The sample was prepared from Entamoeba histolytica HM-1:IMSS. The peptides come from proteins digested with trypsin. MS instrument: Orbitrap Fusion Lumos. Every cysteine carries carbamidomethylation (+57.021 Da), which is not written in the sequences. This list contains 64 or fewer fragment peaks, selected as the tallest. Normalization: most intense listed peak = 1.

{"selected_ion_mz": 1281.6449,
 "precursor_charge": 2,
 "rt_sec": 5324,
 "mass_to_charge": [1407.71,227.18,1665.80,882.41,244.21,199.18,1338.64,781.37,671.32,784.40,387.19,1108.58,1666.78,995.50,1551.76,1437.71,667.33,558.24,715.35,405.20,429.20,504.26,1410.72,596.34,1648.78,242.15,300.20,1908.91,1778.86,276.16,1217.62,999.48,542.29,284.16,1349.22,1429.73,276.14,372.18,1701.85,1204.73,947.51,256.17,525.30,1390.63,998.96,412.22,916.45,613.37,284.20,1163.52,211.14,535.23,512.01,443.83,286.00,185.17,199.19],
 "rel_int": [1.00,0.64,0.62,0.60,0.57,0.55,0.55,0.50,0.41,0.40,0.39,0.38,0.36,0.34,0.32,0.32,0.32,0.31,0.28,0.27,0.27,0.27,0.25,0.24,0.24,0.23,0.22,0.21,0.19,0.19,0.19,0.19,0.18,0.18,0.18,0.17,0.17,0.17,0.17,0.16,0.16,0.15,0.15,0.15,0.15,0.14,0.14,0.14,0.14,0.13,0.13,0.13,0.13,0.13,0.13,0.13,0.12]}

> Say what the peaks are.
199.18 is a(2), 227.18 is b(2), 276.16 is y(2), 284.20 is internal IIG, 372.18 is internal EEI, 387.19 is y(3)-H2O, 405.20 is y(3), 429.20 is internal IGEE, 504.26 is y(4), 667.33 is y(5), 781.37 is y(6), 784.40 is b(7), 882.41 is y(7), 995.50 is y(8), 1108.58 is y(9), 1338.64 is y(11), 1437.71 is y(12), 1551.76 is y(13), 1648.78 is y(14)-NH3, 1665.80 is y(14), 1778.86 is y(15)

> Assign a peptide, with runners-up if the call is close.
LIIGEEEINNVDDLLTNYVEEK
P(correct): 99%

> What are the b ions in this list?
b2 and b7.

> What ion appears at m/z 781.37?
You are looking at y(6) at m/z 781.37, which corresponds to the last 6 residues (NYVEEK), charge 1+.